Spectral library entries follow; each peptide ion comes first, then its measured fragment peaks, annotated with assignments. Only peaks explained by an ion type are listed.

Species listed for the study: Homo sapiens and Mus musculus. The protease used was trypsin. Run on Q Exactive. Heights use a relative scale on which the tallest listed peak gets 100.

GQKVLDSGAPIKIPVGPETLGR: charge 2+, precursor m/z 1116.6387
175.1183 Th / 4 = y1
186.0865 Th / 5 = b2
232.1405 Th / 3 = y2
297.1554 Th / 2 = b3-NH3
314.1803 Th / 6 = b3
339.2383 Th / 2 = int. PIK
345.2240 Th / 2 = y3
385.2559 Th / 2 = a4
395.2388 Th / 6 = b4-H2O
413.2499 Th / 23 = b4
446.2712 Th / 7 = y4
456.2812 Th / 2 = int. KVLD
498.3384 Th / 2 = a5
526.3344 Th / 8 = b5
641.3601 Th / 19 = b6
728.3936 Th / 4 = b7
729.3883 Th / 12 = y7
785.4136 Th / 3 = b8
796.4574 Th / 6 = y16++
828.4517 Th / 6 = y8
838.4387 Th / 5 = b9-H2O
853.9738 Th / 2 = y17++
854.4777 Th / 3 = y17++ iso1
856.4501 Th / 26 = b9
908.4890 Th / 2 = y9-NH3
910.5192 Th / 5 = y18++
925.5080 Th / 100 = y9
960.0505 Th / 8 = y19++
1024.1016 Th / 5 = y20++
1024.5983 Th / 8 = y20++ iso1
1038.5923 Th / 18 = y10
1066.5767 Th / 5 = b11
1107.6332 Th / 9 = precursor-H2O++
1108.1311 Th / 18 = precursor-NH3++
1166.6857 Th / 9 = y11
1194.6799 Th / 8 = b12
1279.7683 Th / 6 = y12
1289.7554 Th / 14 = b13-H2O
1307.7670 Th / 35 = b13
1376.8229 Th / 57 = y13
1447.8679 Th / 7 = y14
1503.8890 Th / 4 = b15
1504.8878 Th / 15 = y15
1591.9148 Th / 25 = y16
1706.9434 Th / 13 = y17
1820.0293 Th / 14 = y18
1919.1008 Th / 5 = y19
Match probability: 99%

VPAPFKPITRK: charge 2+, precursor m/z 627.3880
112.0868 Th / 14 = imm(R-NH3)
120.0805 Th / 18 = imm(F)
129.1021 Th / 76 = y1-H2O
147.1126 Th / 9 = y1
169.0970 Th / 19 = int. PA
169.1331 Th / 28 = a2
197.1279 Th / 45 = b2
268.1655 Th / 27 = b3
373.2234 Th / 25 = int. PFK
493.8095 Th / 100 = y8++
529.3308 Th / 28 = y9++
577.8560 Th / 95 = y10++
614.3963 Th / 71 = y5
618.3828 Th / 18 = precursor-H2O++
889.5539 Th / 13 = y7
986.6096 Th / 66 = y8
1057.6497 Th / 43 = y9
1154.7018 Th / 13 = y10
Match probability: 99%

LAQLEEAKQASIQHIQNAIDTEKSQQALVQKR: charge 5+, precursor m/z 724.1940
313.1859 Th / 70 = b3
431.2708 Th / 20 = y3
530.3441 Th / 31 = y4
643.4259 Th / 32 = y5
684.3657 Th / 35 = b6
708.4022 Th / 57 = y12++
714.4636 Th / 36 = y6
736.4020 Th / 40 = y19+++
765.9138 Th / 84 = y13++
766.4162 Th / 100 = y13++ iso1
822.4553 Th / 49 = y14++
822.9507 Th / 60 = y14++ iso1
842.5302 Th / 27 = y7
845.7925 Th / 43 = y22+++
869.4699 Th / 35 = y23+++
906.4822 Th / 31 = y16-NH3++
912.1611 Th / 22 = y24+++
914.9904 Th / 38 = y16++
970.5289 Th / 40 = y17-NH3++
978.5308 Th / 19 = y26+++
979.0250 Th / 44 = y17++
987.5230 Th / 41 = b18++
1035.5785 Th / 28 = y18++
1057.6167 Th / 31 = y9
1104.1104 Th / 23 = y19++
Match probability: 99%